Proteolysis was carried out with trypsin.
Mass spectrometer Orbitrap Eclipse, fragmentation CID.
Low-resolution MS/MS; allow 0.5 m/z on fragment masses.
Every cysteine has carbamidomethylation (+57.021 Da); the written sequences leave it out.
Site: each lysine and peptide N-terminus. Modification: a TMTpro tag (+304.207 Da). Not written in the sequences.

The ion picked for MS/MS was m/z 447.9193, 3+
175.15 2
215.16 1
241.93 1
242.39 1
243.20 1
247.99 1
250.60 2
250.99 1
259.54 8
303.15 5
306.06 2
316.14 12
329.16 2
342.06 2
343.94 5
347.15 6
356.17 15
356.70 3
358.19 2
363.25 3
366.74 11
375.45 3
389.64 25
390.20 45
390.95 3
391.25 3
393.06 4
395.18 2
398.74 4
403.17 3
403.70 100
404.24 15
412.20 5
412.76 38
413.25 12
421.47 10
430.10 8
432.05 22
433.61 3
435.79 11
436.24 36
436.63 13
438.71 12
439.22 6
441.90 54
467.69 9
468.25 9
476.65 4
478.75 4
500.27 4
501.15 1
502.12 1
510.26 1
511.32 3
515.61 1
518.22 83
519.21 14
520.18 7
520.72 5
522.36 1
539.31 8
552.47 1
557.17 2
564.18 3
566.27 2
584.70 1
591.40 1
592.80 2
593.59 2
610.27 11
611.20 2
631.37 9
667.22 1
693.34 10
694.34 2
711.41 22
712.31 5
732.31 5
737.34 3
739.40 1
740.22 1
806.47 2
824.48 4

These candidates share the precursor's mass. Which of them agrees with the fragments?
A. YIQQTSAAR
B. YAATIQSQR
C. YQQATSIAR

YAATIQSQR, option B.

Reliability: 99%
Ions assigned: 175.15: y1; 259.54: y4 2+; 303.15: y2; 316.14: y5 2+; 356.17: b4 2+; 366.74: y6 2+; 390.20: y3; 403.70: b5-H2O 2+; 412.76: b5 2+; 441.90: precursor-H2O 3+; 467.69: b6-H2O 2+; 468.25: b1; 500.27: y4-H2O; 501.15: y4-H2O M+1; 518.22: y4; 519.21: y4 M+1; 539.31: b2; 610.27: b3; 611.20: b3 M+1; 631.37: y5; 693.34: b4-H2O; 694.34: b4-H2O M+1; 711.41: b4; 712.31: b4 M+1; 732.31: y6; 824.48: b5